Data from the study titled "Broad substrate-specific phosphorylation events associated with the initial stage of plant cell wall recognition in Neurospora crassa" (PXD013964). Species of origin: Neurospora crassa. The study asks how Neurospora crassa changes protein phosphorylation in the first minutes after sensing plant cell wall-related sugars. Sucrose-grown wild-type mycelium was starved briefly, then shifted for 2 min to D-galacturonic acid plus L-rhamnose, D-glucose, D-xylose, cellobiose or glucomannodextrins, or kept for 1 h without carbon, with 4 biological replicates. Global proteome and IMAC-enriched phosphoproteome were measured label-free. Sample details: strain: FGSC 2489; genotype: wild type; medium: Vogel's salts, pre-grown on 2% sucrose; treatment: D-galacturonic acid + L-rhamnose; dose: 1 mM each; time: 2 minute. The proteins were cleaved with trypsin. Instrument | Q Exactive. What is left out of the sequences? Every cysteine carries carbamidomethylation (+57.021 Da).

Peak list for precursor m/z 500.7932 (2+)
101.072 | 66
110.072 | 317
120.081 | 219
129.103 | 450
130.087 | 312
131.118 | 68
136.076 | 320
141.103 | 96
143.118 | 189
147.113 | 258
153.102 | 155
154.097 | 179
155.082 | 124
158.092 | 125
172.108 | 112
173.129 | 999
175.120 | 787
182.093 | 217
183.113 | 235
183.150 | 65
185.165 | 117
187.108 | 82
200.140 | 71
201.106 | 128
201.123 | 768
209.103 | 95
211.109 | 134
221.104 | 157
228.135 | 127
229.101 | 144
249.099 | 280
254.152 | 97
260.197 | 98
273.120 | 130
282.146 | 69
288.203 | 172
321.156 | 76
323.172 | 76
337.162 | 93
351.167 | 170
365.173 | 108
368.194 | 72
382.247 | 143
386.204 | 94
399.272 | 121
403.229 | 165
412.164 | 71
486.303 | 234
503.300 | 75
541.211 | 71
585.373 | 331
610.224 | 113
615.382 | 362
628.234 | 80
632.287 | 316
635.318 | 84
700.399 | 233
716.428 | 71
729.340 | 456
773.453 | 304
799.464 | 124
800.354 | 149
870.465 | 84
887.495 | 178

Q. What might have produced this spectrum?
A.
  LNGTIVLDR [0.99]

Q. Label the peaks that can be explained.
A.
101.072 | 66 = ?
110.072 | 317 = ?
120.081 | 219 = ?
129.103 | 450 = ?
130.087 | 312 = ?
131.118 | 68 = ?
136.076 | 320 = ?
141.103 | 96 = ?
143.118 | 189 = ?
147.113 | 258 = ?
153.102 | 155 = ?
154.097 | 179 = ?
155.082 | 124 = ?
158.092 | 125 = y1-NH3
172.108 | 112 = ?
173.129 | 999 = ?
175.120 | 787 = y1
182.093 | 217 = ?
183.113 | 235 = ?
183.150 | 65 = ?
185.165 | 117 = ?
187.108 | 82 = ?
200.140 | 71 = a2
201.106 | 128 = ?
201.123 | 768 = ?
209.103 | 95 = ?
211.109 | 134 = b2-NH3
221.104 | 157 = ?
228.135 | 127 = b2
229.101 | 144 = ?
249.099 | 280 = ?
254.152 | 97 = ?
260.197 | 98 = ?
273.120 | 130 = y2-NH3
282.146 | 69 = ?
288.203 | 172 = ?
321.156 | 76 = ?
323.172 | 76 = ?
337.162 | 93 = ?
351.167 | 170 = ?
365.173 | 108 = ?
368.194 | 72 = b4-H2O
382.247 | 143 = ?
386.204 | 94 = b4
399.272 | 121 = ?
403.229 | 165 = y3
412.164 | 71 = ?
486.303 | 234 = ?
503.300 | 75 = ?
541.211 | 71 = ?
585.373 | 331 = ?
610.224 | 113 = ?
615.382 | 362 = y5
628.234 | 80 = ?
632.287 | 316 = ?
635.318 | 84 = ?
700.399 | 233 = ?
716.428 | 71 = y6
729.340 | 456 = ?
773.453 | 304 = y7
799.464 | 124 = ?
800.354 | 149 = ?
870.465 | 84 = y8-NH3
887.495 | 178 = y8

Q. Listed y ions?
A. y1, y3, y5, y6, y7 and y8.

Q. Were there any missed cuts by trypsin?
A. The peptide contains none.

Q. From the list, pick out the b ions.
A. b2 and b4.